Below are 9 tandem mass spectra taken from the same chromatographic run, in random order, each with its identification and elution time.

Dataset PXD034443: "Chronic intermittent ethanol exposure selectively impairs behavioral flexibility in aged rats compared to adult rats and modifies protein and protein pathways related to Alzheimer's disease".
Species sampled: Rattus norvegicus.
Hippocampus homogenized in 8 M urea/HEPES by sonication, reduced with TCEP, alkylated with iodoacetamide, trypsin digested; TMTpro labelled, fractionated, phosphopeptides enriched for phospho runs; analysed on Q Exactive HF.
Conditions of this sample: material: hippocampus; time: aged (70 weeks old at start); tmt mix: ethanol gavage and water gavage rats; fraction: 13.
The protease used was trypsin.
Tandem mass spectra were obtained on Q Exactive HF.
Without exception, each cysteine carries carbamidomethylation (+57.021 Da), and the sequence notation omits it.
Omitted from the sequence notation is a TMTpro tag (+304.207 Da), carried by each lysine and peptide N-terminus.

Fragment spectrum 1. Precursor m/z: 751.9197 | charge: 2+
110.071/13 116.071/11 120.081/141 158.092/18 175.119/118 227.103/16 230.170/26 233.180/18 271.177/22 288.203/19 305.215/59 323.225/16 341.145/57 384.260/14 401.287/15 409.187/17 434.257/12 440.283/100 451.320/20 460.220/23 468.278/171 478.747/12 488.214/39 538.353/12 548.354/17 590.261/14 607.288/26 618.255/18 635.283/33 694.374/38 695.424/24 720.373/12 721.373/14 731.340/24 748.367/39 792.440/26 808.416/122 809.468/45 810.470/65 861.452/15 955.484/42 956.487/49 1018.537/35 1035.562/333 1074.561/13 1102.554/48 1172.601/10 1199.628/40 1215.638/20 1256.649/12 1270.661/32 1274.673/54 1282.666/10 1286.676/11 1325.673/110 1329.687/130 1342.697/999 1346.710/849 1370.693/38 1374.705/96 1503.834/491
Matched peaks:
120.081	imm. F
158.092	y1-NH3
175.119	y1
271.177	y2-NH3
288.203	y2
305.215	cleaved tag
341.145	PEN internal
384.260	y3-NH3
401.287	y3
409.187	NFF internal
440.283	a1
468.278	b1
488.214	PENF internal
548.354	y4
635.283	PENFF internal
694.374	b3
695.424	y5
748.367	PENFFL internal
792.440	y6-NH3
808.416	b4
809.468	y6
955.484	b5
956.487	b5 iso1
1018.537	y8-NH3
1035.562	y8
1074.561	a6
1102.554	b6
1215.638	b7
Best match: YPENFFLLR [almost certain]
RT: 86.6 min

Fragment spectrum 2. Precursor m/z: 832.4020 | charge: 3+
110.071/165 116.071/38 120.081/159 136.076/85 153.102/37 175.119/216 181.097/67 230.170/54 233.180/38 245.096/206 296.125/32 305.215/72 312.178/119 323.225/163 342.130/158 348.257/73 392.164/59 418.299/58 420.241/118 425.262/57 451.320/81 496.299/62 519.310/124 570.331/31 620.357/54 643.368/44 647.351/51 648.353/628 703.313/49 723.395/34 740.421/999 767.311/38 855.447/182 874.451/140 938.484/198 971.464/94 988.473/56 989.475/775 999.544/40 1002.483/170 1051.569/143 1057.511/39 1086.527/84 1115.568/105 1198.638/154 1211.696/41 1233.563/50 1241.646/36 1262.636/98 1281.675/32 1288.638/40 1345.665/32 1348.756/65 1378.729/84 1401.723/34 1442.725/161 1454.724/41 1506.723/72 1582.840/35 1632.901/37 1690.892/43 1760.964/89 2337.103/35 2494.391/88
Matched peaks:
110.071	imm. H
120.081	imm. F
175.119	y1
245.096	PM(ox) internal
305.215	cleaved tag
312.178	y2
342.130	PED internal
392.164	PM(ox)F internal
420.241	b1
425.262	y3
496.299	y4
519.310	b2
620.357	a3
643.368	y5
648.353	b3
723.395	y6-NH3
740.421	y6
767.311	PM(ox)FLM(ox)D internal
855.447	y7
874.451	b5
938.484	y8-CH4SO
971.464	b6-H2O
989.475	b6
1002.483	y8
1051.569	y9-CH4SO
1086.527	b7
1115.568	y9
1198.638	y10-CH4SO
1233.563	b8
1262.636	y10
1345.665	y11-CH4SO
1442.725	y12-CH4SO
1506.723	y12
Best match: DVEPEDPM(ox)FLM(ox)DPFAIHR [almost certain]
RT: 79.8 min

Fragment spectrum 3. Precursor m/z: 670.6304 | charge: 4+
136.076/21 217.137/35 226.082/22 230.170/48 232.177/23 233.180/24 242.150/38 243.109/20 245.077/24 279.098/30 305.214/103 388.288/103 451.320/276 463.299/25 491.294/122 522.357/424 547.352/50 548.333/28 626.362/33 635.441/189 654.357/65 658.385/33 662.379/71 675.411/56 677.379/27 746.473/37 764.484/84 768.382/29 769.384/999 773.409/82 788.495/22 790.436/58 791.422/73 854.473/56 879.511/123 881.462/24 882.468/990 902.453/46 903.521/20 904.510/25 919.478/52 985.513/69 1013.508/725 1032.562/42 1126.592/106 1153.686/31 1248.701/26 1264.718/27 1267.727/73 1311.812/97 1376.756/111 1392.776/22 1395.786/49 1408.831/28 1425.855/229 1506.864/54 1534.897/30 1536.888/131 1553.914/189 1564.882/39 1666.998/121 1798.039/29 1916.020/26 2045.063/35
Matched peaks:
136.076	imm. Y
242.150	IQ internal
243.109	QN internal
245.077	DE internal
279.098	YD internal
305.214	cleaved tag
451.320	y1
463.299	a1
491.294	b1
522.357	y2
547.352	NK internal
548.333	KD internal
626.362	a2
635.441	y3
654.357	b2
662.379	NKD internal
675.411	QNK internal
677.379	KDE internal
746.473	y4-H2O
764.484	y4
769.384	b3
788.495	IQNK internal
790.436	QNKD internal
791.422	NKDE internal
854.473	a4
879.511	y5
882.468	b4
985.513	a5
1013.508	b5
1126.592	b6
1311.812	y6
1408.831	y7-NH3
1425.855	y7
1536.888	y8-NH3
1553.914	y8
1666.998	y9
1798.039	y10
1916.020	b10
2045.063	b11
Best match: WYDLMIQNKDELAK [almost certain]
RT: 84.2 min

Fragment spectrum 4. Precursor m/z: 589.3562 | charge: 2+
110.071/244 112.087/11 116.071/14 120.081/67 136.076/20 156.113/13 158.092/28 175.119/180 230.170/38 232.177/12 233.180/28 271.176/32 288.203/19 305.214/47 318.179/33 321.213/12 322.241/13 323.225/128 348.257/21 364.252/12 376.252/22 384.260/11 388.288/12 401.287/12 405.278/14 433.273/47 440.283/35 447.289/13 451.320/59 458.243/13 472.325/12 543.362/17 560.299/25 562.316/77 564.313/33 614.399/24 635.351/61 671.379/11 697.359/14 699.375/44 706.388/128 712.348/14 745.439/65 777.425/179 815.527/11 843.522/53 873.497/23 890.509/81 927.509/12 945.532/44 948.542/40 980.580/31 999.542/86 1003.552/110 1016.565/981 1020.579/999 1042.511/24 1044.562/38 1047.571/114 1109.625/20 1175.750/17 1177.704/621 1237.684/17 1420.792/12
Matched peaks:
112.087	imm. R-NH3
158.092	y1-NH3
175.119	y1
271.176	y2-NH3
288.203	y2
305.214	cleaved tag
384.260	y3-NH3
401.287	y3
405.278	a1
433.273	b1
472.325	y4
543.362	y5
564.313	b2
614.399	y6
635.351	b3
706.388	b4
745.439	y7
777.425	b5
890.509	b6
1177.704	prec
Best match: QMAAALLR [almost certain]
RT: 58.6 min

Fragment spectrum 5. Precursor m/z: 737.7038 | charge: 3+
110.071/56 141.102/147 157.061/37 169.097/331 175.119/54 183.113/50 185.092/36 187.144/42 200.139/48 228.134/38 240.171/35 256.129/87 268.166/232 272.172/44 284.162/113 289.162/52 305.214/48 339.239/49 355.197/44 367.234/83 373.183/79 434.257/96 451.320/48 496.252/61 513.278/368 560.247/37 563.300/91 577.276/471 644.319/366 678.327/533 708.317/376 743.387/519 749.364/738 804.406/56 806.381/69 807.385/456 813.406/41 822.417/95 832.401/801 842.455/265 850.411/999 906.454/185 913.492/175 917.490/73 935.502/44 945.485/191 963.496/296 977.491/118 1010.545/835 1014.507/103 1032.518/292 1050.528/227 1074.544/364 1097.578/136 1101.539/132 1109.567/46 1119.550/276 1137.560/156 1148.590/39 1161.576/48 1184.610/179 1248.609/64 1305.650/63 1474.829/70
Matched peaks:
141.102	PA-CO internal
169.097	PA internal
175.119	y1
185.092	SP internal
256.129	SPA internal
268.166	PAV internal
305.214	cleaved tag
355.197	SPAV internal
367.234	PAVV internal
434.257	b1
513.278	y5-CH4SO
560.247	y5-NH3
563.300	b2
577.276	y5
644.319	y6-CH4SO
678.327	b3
708.317	y6
743.387	y7-CH4SO
749.364	b4
807.385	y7
822.417	a5
832.401	b5-H2O
842.455	y8-CH4SO
850.411	b5
906.454	y8
913.492	y9-CH4SO
935.502	a6
945.485	b6-H2O
963.496	b6
977.491	y9
1010.545	y10-CH4SO
1032.518	b7-H2O
1050.528	b7
1074.544	y10
1097.578	y11-CH4SO
1109.567	a8
1119.550	b8-H2O
1137.560	b8
1161.576	y11
1184.610	y12-CH4SO
1248.609	y12
1305.650	b10
Best match: EEDATLSSPAVVMPTM(ox)GR [almost certain]
RT: 64.8 min

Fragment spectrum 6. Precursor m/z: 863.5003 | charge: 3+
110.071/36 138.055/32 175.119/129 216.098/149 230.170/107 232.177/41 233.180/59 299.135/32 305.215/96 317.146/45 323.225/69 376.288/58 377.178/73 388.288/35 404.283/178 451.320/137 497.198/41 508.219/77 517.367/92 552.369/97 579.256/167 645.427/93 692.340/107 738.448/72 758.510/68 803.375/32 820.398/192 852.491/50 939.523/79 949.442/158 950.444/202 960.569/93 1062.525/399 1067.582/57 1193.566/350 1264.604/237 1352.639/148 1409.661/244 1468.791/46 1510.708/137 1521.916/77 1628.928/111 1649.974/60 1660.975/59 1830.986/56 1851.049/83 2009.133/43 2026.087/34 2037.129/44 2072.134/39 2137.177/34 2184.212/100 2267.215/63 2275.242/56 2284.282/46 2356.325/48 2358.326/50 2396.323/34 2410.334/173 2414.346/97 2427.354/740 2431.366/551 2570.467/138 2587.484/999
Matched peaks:
305.215	cleaved tag
376.288	a1
404.283	b1
451.320	y1
517.367	b2
552.369	y2
645.427	b3
738.448	y3
758.510	b4
852.491	y4
939.523	y5
960.569	b6
1067.582	y6
1521.916	b8
1628.928	y8
1649.974	b9
1830.986	y10
1851.049	b11
2009.133	a12
2037.129	b12
2072.134	y12
Best match: VIQLSDKEQSNWTK [almost certain]
RT: 64.1 min

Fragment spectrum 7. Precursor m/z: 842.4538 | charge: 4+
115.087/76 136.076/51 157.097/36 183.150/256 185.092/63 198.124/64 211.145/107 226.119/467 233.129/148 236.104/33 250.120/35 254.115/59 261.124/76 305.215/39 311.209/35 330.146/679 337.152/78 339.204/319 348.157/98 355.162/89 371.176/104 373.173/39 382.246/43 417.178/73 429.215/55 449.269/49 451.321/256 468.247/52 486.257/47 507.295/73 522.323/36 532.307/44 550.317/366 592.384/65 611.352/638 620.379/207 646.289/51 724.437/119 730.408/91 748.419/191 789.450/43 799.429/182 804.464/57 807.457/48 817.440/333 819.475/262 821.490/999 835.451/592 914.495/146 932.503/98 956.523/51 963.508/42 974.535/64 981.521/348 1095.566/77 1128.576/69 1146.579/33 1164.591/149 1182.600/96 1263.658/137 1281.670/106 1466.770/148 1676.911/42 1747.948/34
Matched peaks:
136.076	imm. Y
157.097	SP-CO internal
183.150	PL-CO internal
185.092	SP internal
198.124	PQ-CO internal
211.145	PL internal
226.119	PQ internal
233.129	PY-CO internal
261.124	PY internal
305.215	cleaved tag
330.146	SPY-H2O internal
339.204	PQI internal
348.157	SPY internal
371.176	LCP internal
373.173	PSST internal
449.269	b2
451.321	y1
486.257	PSSTL internal
507.295	PQIAP internal
522.323	a3
532.307	b3-H2O
550.317	b3
611.352	y2
620.379	PQIAPL internal
646.289	PSSTLC internal
724.437	y3
730.408	b5-H2O
748.419	b5
804.464	y4-NH3
807.457	a6
817.440	b6-H2O
821.490	y4
835.451	b6
914.495	b7-H2O
932.503	b7
981.521	y5
1095.566	b8
1164.591	b9-H2O
1182.600	b9
1263.658	b10-H2O
1281.670	b10
1466.770	y10
1676.911	y12
1747.948	y13
Best match: GSTPTSPYSVPQIAPLPSSTLCPICK [almost certain]
RT: 89.5 min

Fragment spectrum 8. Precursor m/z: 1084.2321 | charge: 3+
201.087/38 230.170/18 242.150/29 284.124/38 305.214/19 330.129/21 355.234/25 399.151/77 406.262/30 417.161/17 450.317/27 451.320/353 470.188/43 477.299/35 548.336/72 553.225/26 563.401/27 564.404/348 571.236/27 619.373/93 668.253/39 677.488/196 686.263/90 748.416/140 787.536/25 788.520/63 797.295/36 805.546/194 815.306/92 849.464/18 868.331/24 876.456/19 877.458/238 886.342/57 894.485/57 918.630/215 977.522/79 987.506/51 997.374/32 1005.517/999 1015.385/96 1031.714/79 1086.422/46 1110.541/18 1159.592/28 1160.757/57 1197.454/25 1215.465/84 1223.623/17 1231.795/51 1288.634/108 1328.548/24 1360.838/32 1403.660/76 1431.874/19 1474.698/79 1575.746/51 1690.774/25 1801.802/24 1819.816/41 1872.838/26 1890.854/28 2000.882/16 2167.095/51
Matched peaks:
201.087	AE internal
242.150	IQ internal
284.124	PGE internal
305.214	cleaved tag
330.129	AEE internal
355.234	IIQ internal
399.151	PGED internal
406.262	b1
417.161	EDAT internal
451.320	y1
470.188	PGEDA internal
477.299	b2
548.336	b3
564.404	y2
571.236	PGEDAT internal
619.373	b4
677.488	y3
748.416	b5
787.536	y4-H2O
788.520	y4-NH3
805.546	y4
849.464	a6
877.458	b6
918.630	y5
977.522	a7
987.506	b7-H2O
1005.517	b7
1031.714	y6
1159.592	b9
1160.757	y7
1231.795	y8
1288.634	b10
1360.838	y9
1403.660	b11
1431.874	y10
1474.698	b12
1575.746	b13
1690.774	b14
1801.802	b15-H2O
1819.816	b15
1872.838	b16-H2O
1890.854	b16
Best match: TAAAEEQPGEDATDEAEAEIIQLLK [almost certain]
RT: 101.6 min

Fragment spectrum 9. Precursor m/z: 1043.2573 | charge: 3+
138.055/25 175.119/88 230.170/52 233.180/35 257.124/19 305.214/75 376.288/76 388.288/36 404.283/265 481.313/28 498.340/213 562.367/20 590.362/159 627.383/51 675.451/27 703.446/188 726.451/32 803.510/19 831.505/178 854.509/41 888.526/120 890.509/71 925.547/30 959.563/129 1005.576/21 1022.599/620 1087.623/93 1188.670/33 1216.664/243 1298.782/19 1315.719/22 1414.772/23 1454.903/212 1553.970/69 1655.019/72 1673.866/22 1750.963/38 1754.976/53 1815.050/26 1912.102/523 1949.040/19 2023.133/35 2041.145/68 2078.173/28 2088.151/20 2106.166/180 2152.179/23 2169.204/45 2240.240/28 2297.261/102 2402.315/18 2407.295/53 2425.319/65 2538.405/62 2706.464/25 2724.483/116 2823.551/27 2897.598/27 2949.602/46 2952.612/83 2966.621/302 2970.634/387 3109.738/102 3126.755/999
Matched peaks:
175.119	y1
257.124	QGA internal
305.214	cleaved tag
376.288	a1
404.283	b1
481.313	y4-NH3
498.340	y4
562.367	a2
590.362	b2
627.383	y5
675.451	a3
703.446	b3
726.451	y6
803.510	a4
831.505	b4
854.509	y7
888.526	b5
890.509	PCTVK internal
925.547	y8
959.563	b6
1005.576	y9-NH3
1022.599	y9
1087.623	b7
1188.670	a8
1216.664	b8
1315.719	b18^2
1454.903	y10
1553.970	y11
1655.019	y12
1673.866	b12
1815.050	y13
1912.102	y14
2023.133	y15-H2O
2041.145	y15
2078.173	a13
2088.151	b13-H2O
2106.166	b13
2152.179	y16-NH3
2169.204	y16
2240.240	y17
2297.261	y18
2402.315	b16
2407.295	y19-H2O
2425.319	y19
2538.405	y20
2706.464	y21-H2O
2724.483	y21
2823.551	b20-NH3
Best match: VWLQGAQEPCTVKPAQVEPLLR [almost certain]
RT: 79.8 min